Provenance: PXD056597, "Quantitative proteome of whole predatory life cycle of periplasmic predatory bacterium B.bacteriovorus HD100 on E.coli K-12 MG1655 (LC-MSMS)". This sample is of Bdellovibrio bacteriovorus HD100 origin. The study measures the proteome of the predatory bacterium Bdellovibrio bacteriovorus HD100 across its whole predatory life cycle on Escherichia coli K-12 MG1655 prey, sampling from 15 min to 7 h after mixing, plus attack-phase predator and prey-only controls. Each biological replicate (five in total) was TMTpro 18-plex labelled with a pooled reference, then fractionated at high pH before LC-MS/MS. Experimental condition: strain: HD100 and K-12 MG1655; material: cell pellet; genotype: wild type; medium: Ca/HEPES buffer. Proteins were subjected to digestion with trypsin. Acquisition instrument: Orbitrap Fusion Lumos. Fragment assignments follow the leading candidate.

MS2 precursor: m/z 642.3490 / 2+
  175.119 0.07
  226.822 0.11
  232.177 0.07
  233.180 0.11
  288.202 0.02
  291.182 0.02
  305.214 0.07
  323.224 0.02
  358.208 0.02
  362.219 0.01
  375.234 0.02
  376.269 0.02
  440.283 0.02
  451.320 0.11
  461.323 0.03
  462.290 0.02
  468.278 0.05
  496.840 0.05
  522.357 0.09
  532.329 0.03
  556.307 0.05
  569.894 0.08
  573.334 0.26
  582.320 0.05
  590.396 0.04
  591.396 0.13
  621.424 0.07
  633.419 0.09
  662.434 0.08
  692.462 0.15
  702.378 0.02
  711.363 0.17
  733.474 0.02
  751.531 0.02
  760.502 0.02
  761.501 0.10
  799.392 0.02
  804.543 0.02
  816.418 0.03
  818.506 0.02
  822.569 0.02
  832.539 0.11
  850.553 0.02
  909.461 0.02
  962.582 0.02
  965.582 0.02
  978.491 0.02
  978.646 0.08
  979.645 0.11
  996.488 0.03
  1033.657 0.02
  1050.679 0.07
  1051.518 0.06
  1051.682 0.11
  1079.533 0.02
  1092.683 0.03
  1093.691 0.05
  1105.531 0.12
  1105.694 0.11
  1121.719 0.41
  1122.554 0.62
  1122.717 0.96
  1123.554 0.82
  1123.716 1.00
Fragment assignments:
mz,ion
175.119,y1
288.202,y2
305.214,tag ion
358.208,y3-NH3
375.234,y3
440.283,a1
468.278,b1
556.307,y5-NH3
573.334,y5
582.320,b2
702.378,y6
711.363,b3
799.392,y7-NH3
816.418,y7
909.461,b5
978.491,b6-H2O
996.488,b6
Putative IDs:
#1 (+304.21)-YNEPTSLR: very likely
Modifications: a TMTpro tag on the N-terminus
Explained intensity: 13%
Backbone bonds with an ion: 6 of 7
From protein: Uncharacterized protein (Bd2430, Q6MKG3)
Precursor neutral mass: 1282.683 Da